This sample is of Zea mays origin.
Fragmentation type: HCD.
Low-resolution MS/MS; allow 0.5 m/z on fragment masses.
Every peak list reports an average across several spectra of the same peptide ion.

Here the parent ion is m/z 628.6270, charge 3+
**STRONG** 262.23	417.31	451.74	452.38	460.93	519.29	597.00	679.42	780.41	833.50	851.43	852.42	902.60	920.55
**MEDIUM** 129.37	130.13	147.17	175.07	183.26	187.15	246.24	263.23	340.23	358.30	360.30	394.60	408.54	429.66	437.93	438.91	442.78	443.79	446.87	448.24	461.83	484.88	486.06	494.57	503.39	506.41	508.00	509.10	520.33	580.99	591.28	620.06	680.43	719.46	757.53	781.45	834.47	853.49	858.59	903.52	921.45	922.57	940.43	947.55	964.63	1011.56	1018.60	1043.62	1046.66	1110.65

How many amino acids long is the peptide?
The peptide has 18 residues.

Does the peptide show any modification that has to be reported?
Modified: yes (carbamidomethylation on C13).

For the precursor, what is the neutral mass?
Mass (neutral) 1882.859 Da, computed as (m/z − 1.00728) × 3.

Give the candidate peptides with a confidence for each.
PIAHGDQNSIATC[+57.0215]AADSR 99%

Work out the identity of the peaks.
175.07 -> y1, 183.26 -> a2, 262.23 -> y2, 340.23 -> y6++, 360.30 -> b7++ or y3-NH3, 417.31 -> b8++, 448.24 -> y4, 451.74 -> b9-H2O++, 460.93 -> b9++, 519.29 -> y5, 520.33 -> y5 13C, 591.28 -> b6, 679.42 -> y6, 680.43 -> y6 13C, 719.46 -> b7, 780.41 -> y7, 781.45 -> y7 13C, 833.50 -> b8, 834.47 -> b8 13C, 851.43 -> y8, 852.42 -> y8 13C, 920.55 -> b9, 921.45 -> b9 13C, 964.63 -> y9

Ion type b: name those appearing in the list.
b6, b7, b8 and b9.